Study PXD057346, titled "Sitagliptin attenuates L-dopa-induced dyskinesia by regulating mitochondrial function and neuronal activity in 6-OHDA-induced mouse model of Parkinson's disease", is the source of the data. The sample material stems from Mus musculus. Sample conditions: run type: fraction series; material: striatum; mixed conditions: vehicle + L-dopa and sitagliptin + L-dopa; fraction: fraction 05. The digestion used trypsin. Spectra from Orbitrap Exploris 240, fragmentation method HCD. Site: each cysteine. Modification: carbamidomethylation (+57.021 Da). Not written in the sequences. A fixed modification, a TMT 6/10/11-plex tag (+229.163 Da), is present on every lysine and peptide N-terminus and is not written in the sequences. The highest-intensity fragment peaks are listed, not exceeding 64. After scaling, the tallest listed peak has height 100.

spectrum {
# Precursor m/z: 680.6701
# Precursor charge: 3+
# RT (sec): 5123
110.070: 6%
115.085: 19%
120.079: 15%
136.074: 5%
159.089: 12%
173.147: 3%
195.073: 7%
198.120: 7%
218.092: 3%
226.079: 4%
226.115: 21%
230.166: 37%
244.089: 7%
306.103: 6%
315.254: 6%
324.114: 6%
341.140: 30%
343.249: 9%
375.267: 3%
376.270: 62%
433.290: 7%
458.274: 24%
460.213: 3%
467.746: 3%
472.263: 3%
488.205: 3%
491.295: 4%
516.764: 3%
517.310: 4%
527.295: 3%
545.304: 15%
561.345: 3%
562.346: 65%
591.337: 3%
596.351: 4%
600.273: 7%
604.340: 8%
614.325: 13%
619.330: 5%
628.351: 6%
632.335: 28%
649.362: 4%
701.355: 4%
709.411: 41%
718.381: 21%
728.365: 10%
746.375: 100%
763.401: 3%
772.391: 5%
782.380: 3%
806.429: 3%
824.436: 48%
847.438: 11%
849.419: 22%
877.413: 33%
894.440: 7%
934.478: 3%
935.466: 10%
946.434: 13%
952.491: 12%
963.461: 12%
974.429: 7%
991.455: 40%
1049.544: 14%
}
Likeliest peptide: IDSSNMNPQDFWK (very strong)
PTMs: only the fixed ones; Precursor error: -14.9 ppm; Cleavages seen: 12 of 12; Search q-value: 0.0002; Protein match: Inactive phospholipase C-like protein 2 (Plcl2, Q8K394); Location: 683-695; Organism: Mus musculus; Measured neutral mass: 2038.988 Da
Peak labels: {"imm. F": 120.079, "imm. W": 159.089, "internal-PQ-CO": 198.120, "internal-PQ": 226.115, "whole tag": 230.166, "internal-QD": 244.089, "a1": 315.254, "internal-PQD": 341.140, "b1": 343.249, "y1": 376.270, "b2": 458.274, "y5-H2O^2": 467.746, "internal-PQDF": 488.205, "y6-NH3^2": 516.764, "a3": 517.310, "b3-H2O": 527.295, "b3": 545.304, "y2": 562.346, "a4": 604.340, "b4-H2O": 614.325, "b4": 632.335, "y3": 709.411, "a5": 718.381, "b5-H2O": 728.365, "b5": 746.375, "y4-H2O": 806.429, "y4": 824.436, "a6": 849.419, "b6": 877.413, "y5-H2O": 934.478, "y5-NH3": 935.466, "y5": 952.491, "a7": 963.461, "b7-NH3": 974.429, "b7": 991.455, "y6": 1049.544}